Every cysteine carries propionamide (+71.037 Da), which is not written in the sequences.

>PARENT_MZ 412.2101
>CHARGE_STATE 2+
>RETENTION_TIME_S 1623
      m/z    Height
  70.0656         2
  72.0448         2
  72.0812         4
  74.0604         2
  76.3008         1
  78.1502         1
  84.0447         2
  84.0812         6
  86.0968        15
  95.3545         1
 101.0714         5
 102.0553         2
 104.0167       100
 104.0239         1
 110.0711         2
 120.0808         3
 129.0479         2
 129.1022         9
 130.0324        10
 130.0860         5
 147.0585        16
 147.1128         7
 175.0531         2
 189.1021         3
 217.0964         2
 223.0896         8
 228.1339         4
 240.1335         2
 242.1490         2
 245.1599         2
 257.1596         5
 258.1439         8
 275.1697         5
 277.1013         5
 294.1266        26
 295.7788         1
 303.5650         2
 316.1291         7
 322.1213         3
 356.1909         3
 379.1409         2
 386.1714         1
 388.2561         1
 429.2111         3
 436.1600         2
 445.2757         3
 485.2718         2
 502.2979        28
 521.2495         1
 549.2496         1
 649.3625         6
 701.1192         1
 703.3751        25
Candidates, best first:
  CFGGLQK, probability 99%
Modified residues: only the fixed ones
Molecular formula: C36H58N10O10S
Explained intensity: 46%
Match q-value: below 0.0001
Taxon: Bos taurus
Neutral mass: 822.406 Da
Order not shown by the fragments: none
Ion assignments:
84.0447,imm Q-NH3
84.0812,imm K-NH3
86.0968,imm L/I
101.0714,imm Q
120.0808,imm F
129.1022,y1-H2O
130.0860,y1-NH3
147.0585,a1
147.1128,y1
228.1339,internal GGL
257.1596,y2-H2O
258.1439,y2-NH3
275.1697,y2
294.1266,a2
322.1213,b2
356.1909,internal GGLQ
379.1409,b3
388.2561,y3
436.1600,b4
445.2757,y4
485.2718,y5-NH3
502.2979,y5
521.2495,a5
549.2496,b5
649.3625,y6

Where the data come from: Biological source: Bos taurus. Experimental condition: strain: German Holstein; material: kidney cortex and medulla; medium: total mixed ration, 15% crude protein. Enzymatic digestion was performed using trypsin. MS used: Q Exactive HF.